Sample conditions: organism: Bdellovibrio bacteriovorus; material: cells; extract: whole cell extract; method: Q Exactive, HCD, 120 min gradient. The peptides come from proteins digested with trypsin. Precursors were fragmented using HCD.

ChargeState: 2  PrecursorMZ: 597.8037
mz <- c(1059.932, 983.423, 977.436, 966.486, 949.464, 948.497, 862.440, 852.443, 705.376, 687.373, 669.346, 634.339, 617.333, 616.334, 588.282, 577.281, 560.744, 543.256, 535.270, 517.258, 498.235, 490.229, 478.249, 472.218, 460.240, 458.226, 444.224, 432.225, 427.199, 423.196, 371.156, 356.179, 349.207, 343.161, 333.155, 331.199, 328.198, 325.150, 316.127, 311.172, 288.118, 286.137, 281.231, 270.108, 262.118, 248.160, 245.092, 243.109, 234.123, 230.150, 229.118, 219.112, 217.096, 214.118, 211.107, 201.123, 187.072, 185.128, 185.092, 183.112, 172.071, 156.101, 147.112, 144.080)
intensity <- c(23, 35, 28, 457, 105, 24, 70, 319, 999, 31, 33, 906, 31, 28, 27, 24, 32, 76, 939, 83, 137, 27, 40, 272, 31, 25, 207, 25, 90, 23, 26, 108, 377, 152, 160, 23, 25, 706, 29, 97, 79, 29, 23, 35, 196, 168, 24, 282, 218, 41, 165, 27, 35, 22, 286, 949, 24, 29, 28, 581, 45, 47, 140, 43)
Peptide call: EVNFAVGETTK (99%)
Mods: none | Formula: C52H83N13O19 | Calculated monoisotopic mass: 1193.5928 Da | Precursor mass error: +0.0 ppm | Intensity explained: 78% | Bond coverage: 9 of 10 | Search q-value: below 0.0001 | Neutral mass: 1193.593 Da
Fragment ions:
y1 147.11
internal GE 187.07
a2 201.12
b2-18 211.11
internal VN 214.12
internal FA 219.11
b2 229.12
y2-18 230.15
internal NF-28 234.12
y2 248.16
internal NF 262.12
internal GET-18 270.11
internal VGE 286.14
internal GET 288.12
b3-18 325.15
y3-18 331.20
internal NFA 333.16
b3 343.16
y3 349.21
internal VNFA 432.23
y4-18 460.24
b4-18 472.22
y4 478.25
b4 490.23
y5-18 517.26
y5 535.27
b5-18 543.26
y6-18 616.33
y6 634.34
y7 705.38
y8 852.44
y9-17 949.46
y9 966.49